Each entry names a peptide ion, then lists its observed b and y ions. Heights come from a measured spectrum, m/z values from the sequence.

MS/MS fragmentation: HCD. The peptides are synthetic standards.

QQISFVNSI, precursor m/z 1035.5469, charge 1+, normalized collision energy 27
257.12;100 b2
333.18;29 y3
370.21;71 b3
432.25;14 y4
457.24;28 b4
604.31;35 b5
666.35;20 y6
703.38;52 b6
779.43;20 y7
817.42;22 b7

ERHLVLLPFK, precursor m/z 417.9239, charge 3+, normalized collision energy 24
147.11;22 y1
196.12;3 y3++
212.11;9 b3++
252.66;2 y4++
268.65;35 b4++
286.15;6 b2
294.18;10 y2
318.18;45 b5++
358.74;2 y6++
374.73;40 b6++
391.23;100 y3
415.28;2 y7++
423.21;65 b3
431.27;38 b7++
479.80;10 b8++
483.81;1 y8++
504.32;29 y4
536.29;57 b4
553.33;2 b9++
617.40;69 y5
635.36;30 b5
716.47;20 y6
748.45;22 b6
829.55;2 y7
861.53;23 b7

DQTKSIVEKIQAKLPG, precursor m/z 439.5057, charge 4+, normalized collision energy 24
173.09;38 y2
244.09;16 b2
280.64;2 b5++
286.18;5 y3
345.14;2 b3
361.56;18 y10+++
363.73;2 y7++
399.25;3 y11+++
414.27;1 y4
427.78;7 y8++
470.96;6 y13+++
473.24;3 b4
485.31;5 y5
492.30;66 y9++
504.64;69 y14+++
541.83;100 y10++
547.33;4 y15+++
560.27;15 b5
598.37;9 y11++
613.37;4 y6
641.89;20 y12++
673.35;9 b6
726.45;5 y7

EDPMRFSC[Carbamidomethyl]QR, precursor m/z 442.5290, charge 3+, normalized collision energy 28
175.12;6 y1
245.08;3 b2
303.18;3 y2
427.21;21 y6++
463.21;7 y3
492.73;48 y7++
541.26;100 y8++
550.24;6 y4
598.77;3 y9++
697.31;6 y5

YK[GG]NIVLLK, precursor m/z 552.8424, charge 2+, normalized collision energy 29
147.11;79 y1
260.20;70 y2
366.71;6 b5++
373.28;59 y3
406.21;22 b2
423.25;2 b6++
471.31;15 y7++
472.35;22 y4
520.25;11 b3
585.43;14 y5
633.34;27 b4
699.48;100 y6
732.40;45 b5
845.49;54 b6
941.61;23 y7
958.57;19 b7

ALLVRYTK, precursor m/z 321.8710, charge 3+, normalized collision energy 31
147.11;34 y1
185.13;21 b2
248.16;10 y2
333.70;22 y5++
390.24;77 y6++
411.22;6 y3
446.78;5 y7++
567.32;39 y4
666.39;100 y5
779.48;24 y6

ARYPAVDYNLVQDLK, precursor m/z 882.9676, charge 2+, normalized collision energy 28
147.11;34 y1
228.15;16 b2
260.20;100 y2
375.22;37 y3
391.21;18 b3
468.73;3 b8++
503.28;36 y4
525.75;14 b9++
559.30;7 b5
582.30;27 b10++
602.35;17 y5
631.83;12 b11++
658.37;23 b6
687.87;3 y12++
695.86;4 b12++
715.43;5 y6
753.37;23 b13++
769.40;4 y13++
773.39;65 b7
809.91;6 b14++
829.48;6 y7
847.45;3 y14++
936.46;10 b8
992.54;31 y8
1050.50;30 b9
1107.57;11 y9
1163.58;37 b10
1206.64;3 y10
1262.65;53 b11
1374.73;12 y12
1390.71;19 b12
1505.74;71 b13
1537.79;7 y13
1618.82;16 b14

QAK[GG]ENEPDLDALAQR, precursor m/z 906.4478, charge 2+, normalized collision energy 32
175.12;10 y1
200.10;2 b2
303.18;5 y2
374.21;13 y3
442.24;12 b3
487.30;4 y4
558.34;29 y5
571.28;2 b4
673.36;9 y6
786.45;23 y7
901.47;4 y8
998.53;100 y9
1127.57;15 y10
1241.61;27 y11
1370.65;22 y12
1612.79;1 y13